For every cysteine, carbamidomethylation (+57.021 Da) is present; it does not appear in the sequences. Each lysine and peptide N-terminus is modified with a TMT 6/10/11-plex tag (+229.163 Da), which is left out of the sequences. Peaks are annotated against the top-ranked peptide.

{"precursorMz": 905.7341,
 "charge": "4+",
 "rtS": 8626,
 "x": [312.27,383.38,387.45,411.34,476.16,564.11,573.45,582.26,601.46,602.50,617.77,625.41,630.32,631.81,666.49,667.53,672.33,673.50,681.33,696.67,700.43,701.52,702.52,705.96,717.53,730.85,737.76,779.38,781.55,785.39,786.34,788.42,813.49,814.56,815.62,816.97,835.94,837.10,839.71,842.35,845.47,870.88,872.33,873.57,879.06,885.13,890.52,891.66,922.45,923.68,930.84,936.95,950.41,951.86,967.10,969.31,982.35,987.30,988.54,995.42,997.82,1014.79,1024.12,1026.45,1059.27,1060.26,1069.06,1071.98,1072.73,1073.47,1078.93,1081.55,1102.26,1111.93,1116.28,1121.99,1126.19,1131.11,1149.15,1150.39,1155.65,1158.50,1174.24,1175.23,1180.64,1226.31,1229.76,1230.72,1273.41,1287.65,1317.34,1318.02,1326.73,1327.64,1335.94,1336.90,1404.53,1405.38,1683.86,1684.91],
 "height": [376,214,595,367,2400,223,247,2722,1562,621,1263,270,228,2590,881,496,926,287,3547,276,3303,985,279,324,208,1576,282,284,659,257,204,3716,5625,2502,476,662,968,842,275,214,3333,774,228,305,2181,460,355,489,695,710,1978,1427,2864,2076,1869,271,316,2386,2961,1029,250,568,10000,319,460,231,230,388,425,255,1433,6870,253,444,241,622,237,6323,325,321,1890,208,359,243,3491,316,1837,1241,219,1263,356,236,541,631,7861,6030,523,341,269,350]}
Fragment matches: y6 (630.32) | y8 +PY (890.52) | y9 +P (987.30) | y13²⁺ (845.47) | y15²⁺ +QD (967.10) | y16²⁺ +G (995.42) | y17²⁺ +G (1024.12) | y21²⁺ (1229.76) | y22²⁺ +D (1287.65) | y23²⁺ +P (1335.94) | b4 (601.46) | b5 +V (700.43) | b6 +I (813.49) | b7 +H (950.41) | b7²⁺ (476.16) | b9²⁺ +PD (582.26) | b10²⁺ +V (631.81) | b11²⁺ +V (681.33) | b12²⁺ +V (730.85) | b21²⁺ (1317.34) | b27³⁺ (1078.93) | b4 M+1 (602.50) | b5 M+1 (701.52) | b6 M+1 (814.56)
Top hit: SLGNVIHPDVVVNGGQDQ(deam)SKEPPYGADVLR
P(correct): 60%
Not ruled out: SLGNVIHPDVVVN(deam)GGQDQSKEPPYGADVLR (10%); SLGN(deam)VIHPDVVVNGGQDQSKEPPYGADVLR (10%); SLGNVIHPDVVVNGGQ(deam)DQSKEPPYGADVLR (5%)
The site of the modification is ambiguous.
Source protein: Isoleucine--tRNA ligase, mitochondrial (IARS2, Q9NSE4) | Position in protein: 668-697 | Species: Homo sapiens | Observed mass: 3618.907 Da

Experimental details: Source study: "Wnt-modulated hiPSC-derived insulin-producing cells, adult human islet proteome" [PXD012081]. Source species: Homo sapiens. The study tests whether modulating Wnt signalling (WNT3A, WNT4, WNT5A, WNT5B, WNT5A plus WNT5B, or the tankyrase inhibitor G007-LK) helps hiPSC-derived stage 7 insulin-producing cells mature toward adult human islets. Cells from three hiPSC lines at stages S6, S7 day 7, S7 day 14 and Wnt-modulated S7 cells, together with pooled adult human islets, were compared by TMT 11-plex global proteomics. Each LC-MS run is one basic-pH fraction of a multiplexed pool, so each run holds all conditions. The sample: run type: fraction series; material: hiPSC-derived pancreatic endocrine cells and adult pancreatic islets (mixed in TMT pool); extract: basic pH reversed-phase peptide fraction. Enzyme used for proteolysis: trypsin. Data were collected with CID fragmentation on Orbitrap Fusion. Low-resolution MS/MS; allow 0.5 m/z on fragment masses.